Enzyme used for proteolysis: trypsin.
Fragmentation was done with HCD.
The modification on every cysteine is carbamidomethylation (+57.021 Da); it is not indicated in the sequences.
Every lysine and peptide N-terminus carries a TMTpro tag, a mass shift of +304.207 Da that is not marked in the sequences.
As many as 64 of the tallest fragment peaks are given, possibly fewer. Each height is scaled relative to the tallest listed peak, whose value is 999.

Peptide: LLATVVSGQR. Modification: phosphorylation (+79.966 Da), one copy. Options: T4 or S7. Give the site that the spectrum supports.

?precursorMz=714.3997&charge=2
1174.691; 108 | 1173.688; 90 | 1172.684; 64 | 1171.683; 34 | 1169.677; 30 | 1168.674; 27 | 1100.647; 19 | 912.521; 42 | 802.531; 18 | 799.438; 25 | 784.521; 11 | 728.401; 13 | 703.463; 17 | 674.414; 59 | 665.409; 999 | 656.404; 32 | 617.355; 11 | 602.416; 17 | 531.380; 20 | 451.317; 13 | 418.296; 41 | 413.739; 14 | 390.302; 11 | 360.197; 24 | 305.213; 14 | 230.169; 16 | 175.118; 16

When tested against b4 at 703.463 and b5 at 802.531, the placement at S7 holds and the placement at T4 does not. Answer: S7 (LLATVVS[+79.9663]GQR).

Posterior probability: 0.99
Identified fragments:
| m/z | ion |
|---|---|
| 175.118 | y1 |
| 305.213 | intact tag |
| 360.197 | y3 |
| 390.302 | a1 |
| 418.296 | b1 |
| 531.380 | b2 |
| 602.416 | b3 |
| 665.409 | parent-H3PO4++ |
| 703.463 | b4 |
| 728.401 | y7-H3PO4 |
| 784.521 | b5-H2O |
| 799.438 | y8-H3PO4 |
| 802.531 | b5 |
| 912.521 | y9-H3PO4 |